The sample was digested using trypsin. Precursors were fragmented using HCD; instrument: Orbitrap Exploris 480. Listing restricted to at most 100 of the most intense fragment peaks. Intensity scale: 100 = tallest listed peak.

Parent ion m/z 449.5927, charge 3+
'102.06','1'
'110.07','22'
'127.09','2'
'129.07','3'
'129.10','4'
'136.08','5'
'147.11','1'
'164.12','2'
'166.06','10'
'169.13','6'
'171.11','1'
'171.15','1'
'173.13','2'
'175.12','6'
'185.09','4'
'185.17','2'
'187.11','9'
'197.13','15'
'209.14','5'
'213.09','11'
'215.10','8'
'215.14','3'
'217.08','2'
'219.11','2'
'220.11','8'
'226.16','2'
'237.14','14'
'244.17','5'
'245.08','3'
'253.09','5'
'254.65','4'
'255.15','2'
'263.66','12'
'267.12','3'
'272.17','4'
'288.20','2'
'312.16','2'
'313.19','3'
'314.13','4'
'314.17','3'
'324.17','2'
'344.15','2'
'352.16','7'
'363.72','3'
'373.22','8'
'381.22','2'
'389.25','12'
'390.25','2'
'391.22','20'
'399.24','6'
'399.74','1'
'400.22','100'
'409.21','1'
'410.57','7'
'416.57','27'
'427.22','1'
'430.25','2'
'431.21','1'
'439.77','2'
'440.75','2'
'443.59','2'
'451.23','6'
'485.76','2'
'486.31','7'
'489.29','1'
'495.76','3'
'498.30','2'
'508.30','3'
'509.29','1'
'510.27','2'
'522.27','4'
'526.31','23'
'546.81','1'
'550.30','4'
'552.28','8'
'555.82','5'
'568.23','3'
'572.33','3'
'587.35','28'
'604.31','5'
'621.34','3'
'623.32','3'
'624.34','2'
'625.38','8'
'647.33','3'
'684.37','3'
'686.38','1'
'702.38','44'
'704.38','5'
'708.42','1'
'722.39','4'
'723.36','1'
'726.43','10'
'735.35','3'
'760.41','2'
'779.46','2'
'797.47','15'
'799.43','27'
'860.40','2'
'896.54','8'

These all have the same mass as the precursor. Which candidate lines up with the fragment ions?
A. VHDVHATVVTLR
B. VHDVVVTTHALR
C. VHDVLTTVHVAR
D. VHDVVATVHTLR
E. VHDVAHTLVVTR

D. b and y ion matches: 10 for A, 12 for B, 8 for C, 20 for D and 9 for E.

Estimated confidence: near certain, 99%
Ions assigned:
m/z 110.07: imm H
m/z 175.12: y1+
m/z 209.14: a2+
m/z 237.14: b2+
m/z 254.65: y4-H2O++
m/z 255.15: y4-NH3++
m/z 263.66: y4++
m/z 288.20: y2+
m/z 313.19: y5++
m/z 324.17: a3+
m/z 352.16: b3+
m/z 363.72: y6++
m/z 389.25: y3+
m/z 399.24: y7++
m/z 416.57: y11+++
m/z 439.77: y8-H2O++
m/z 443.59: precursor-H2O+++
m/z 451.23: b4+
m/z 498.30: y9++
m/z 508.30: y4-H2O+
m/z 509.29: y4-NH3+
m/z 526.31: y4+
m/z 546.81: y10-H2O++
m/z 550.30: b5+
m/z 555.82: y10++
m/z 621.34: b6+
m/z 625.38: y5+
m/z 704.38: b7-H2O+
m/z 708.42: y6-H2O+
m/z 722.39: b7+
m/z 726.43: y6+
m/z 779.46: y7-H2O+
m/z 797.47: y7+
m/z 896.54: y8+
Likely interfering peptide: VPDTLTPR, charge 2, m/z 449.76; its peaks: b2+ 197.13, y2+ 272.17, b3+ 312.16, y3+ 373.22, y5+ 587.35, y6+ 702.38, y7+ 799.43